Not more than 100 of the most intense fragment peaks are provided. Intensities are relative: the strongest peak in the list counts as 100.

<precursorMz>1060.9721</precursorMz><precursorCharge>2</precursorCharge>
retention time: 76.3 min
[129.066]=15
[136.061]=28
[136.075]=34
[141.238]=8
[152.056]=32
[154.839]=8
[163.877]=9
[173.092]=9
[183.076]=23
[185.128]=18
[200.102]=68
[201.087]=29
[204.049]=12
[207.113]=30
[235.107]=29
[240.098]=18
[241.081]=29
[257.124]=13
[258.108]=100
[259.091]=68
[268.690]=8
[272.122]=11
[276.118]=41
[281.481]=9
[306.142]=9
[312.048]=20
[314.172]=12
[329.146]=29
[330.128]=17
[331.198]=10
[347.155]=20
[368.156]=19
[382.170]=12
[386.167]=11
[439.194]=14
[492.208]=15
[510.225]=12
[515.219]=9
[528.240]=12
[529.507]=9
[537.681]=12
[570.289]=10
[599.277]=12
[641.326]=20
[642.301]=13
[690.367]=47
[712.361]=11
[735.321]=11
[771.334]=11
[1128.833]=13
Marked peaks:
| m/z | ion |
|---|---|
| 136.075 | imm(Y) |
| 185.128 | b2 |
| 200.102 | AGA internal |
| 257.124 | GAGA internal |
| 258.108 | y2-H2O |
| 259.091 | y2-NH3 |
| 272.122 | AAE internal |
| 276.118 | y2 |
| 306.142 | AYA internal |
| 314.172 | b3 |
| 329.146 | y3-H2O |
| 330.128 | y3-NH3 |
| 347.155 | y3 |
| 368.156 | EQQ-H2O internal |
| 386.167 | EQQ internal |
| 492.208 | y4-H2O |
| 510.225 | y4 |
| 570.289 | b5 |
| 641.326 | b6 |
| 712.361 | b7 |
Candidate peptides:
* LAEQQAAEGQEGAGAEAYAQE [90%]
Modifications: none; Elemental formula: C87H133N25O37; Theoretical neutral mass: 2119.9294 Da; Share of listed intensity explained: 52%; Backbone bonds with an ion: 8 of 20; From protein: 40S ribosomal protein S3 (AFUA_1G05630, Q4WJK8); Location: 246-266

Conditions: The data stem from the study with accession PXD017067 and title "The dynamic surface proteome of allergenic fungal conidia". Sample details: strain: CEA10; material: resting conidia. For digestion, trypsin was used. For these measurements the instrument was Q Exactive.